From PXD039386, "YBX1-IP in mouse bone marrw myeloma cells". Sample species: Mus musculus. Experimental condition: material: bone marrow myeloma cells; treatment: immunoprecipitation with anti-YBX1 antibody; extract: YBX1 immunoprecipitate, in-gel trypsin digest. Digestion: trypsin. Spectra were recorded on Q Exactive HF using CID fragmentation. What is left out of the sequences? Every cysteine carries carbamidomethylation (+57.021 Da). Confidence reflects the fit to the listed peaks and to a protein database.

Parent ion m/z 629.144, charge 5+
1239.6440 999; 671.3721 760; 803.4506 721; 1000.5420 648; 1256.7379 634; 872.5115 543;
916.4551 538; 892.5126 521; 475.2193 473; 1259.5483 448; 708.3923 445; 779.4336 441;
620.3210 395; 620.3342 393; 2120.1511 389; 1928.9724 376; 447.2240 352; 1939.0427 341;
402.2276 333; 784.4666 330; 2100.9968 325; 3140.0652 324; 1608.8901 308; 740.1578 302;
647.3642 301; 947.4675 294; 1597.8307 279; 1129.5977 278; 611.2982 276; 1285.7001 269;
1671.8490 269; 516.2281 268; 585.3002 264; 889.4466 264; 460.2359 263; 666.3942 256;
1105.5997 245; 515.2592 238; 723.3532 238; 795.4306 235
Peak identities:
mz,ion
708.39,y6
779.43,y7
892.51,y8
1285.70,y11
515.26,y13 3+
1671.85,y14
1928.97,y16
Top candidate: ALEVIRPAHILQEKEEQHQLAVN[Deamidated]AYLK (55%); alternatively another sequence or form (45%)
Measured neutral mass: 3140.684 Da